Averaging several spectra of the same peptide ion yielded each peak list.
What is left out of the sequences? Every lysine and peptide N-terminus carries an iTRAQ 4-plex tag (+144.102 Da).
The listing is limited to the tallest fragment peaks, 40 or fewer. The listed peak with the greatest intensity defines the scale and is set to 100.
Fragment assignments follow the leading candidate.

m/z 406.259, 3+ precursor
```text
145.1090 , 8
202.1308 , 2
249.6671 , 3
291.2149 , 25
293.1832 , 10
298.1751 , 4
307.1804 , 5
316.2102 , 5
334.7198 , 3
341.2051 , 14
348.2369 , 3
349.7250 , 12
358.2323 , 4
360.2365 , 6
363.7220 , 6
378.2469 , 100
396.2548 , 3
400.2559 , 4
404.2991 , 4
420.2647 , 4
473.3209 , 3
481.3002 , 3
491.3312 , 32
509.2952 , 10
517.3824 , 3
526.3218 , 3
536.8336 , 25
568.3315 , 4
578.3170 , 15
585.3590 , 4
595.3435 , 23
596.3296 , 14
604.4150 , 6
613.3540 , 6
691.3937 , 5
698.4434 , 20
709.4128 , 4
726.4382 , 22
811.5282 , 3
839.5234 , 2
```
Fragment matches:
291.2149 y1
378.2469 y2
491.3312 y3
604.4150 y4
202.1308 b1
358.2323 b2
526.3218 b4
613.3540 b5
307.1804 b5++
726.4382 b6
363.7220 b6++
839.5234 b7
420.2647 b7++
360.2365 y2-H2O
473.3209 y3-H2O
341.2051 b2-NH3
509.2952 b4-NH3
595.3435 b5-H2O
596.3296 b5-NH3
298.1751 b5-H2O++
709.4128 b6-NH3
585.3590 a5
698.4434 a6
811.5282 a7
400.2559 prec-H2O+++
145.1090 intact tag
Interpretation: GRPASLISK (confidence 99%)
Chemical formula: C48[13C]6H97N15[15N]2O14
Monoisotopic mass: 1215.7543 Da
Share of listed intensity explained: 78%
Residues whose order the peaks leave open: P3-A4

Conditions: Taxon: Plasmodium falciparum. Method used for fragmentation: HCD.